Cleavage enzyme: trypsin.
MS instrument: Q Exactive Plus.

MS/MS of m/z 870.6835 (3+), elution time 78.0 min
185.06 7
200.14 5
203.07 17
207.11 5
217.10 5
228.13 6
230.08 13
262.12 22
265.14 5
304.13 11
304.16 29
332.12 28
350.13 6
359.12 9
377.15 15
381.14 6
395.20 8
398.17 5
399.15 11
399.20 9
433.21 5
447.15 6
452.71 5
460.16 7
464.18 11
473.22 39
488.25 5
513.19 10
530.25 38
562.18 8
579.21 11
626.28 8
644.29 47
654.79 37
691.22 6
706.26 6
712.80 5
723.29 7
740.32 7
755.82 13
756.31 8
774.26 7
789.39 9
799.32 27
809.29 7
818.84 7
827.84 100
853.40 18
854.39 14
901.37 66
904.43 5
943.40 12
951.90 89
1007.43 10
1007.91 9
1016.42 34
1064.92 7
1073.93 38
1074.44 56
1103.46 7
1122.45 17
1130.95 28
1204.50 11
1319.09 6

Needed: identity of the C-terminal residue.
Arginine [R].

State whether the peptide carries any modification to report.
No, nothing to report.

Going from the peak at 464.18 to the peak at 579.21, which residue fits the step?
Spacing 115.03 -> aspartate (D), residue mass 115.03.

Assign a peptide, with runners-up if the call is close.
{"DSFNDETFGSSDSTSEDRAEEER": "99%"}

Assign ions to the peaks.
827.84  y15^2
951.90  y17^2
901.37  y16^2
1074.44  y19^2+i
1073.93  y19^2
654.79  y11^2
1016.42  y18^2
304.16  y2
1130.95  y20^2
332.12  b3-H2O
799.32  y14^2
262.12  internal FN
1122.45  y20-NH3^2
203.07  b2
377.15  internal FND
755.82  y13^2
230.08  internal ND
943.40  y17-NH3^2
579.21  b5
464.18  b4
1204.50  y21^2
1007.43  y18-H2O^2
789.39  y6
1007.91  y18-NH3^2
359.12  internal NDE
562.18  b5-NH3
395.20  y6^2
818.84  y15-H2O^2
1103.46  y9-NH3
185.06  b2-H2O
809.29  b7
1064.92  y19-H2O^2
460.16  internal NDET
447.15  b4-NH3
691.22  b6-NH3
350.13  b3
452.71  y7^2
433.21  y3

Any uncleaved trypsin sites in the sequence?
1 missed: after R18.

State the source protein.
A_IG002N01.4 protein (A_IG002N01.4, O04604), residues 245 to 267; it is shared, with other genes numbering 6.

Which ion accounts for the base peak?
That peak, m/z 827.84, is y15^2: the last 15 residues (GSSDSTSEDRAEEER), charge 2+.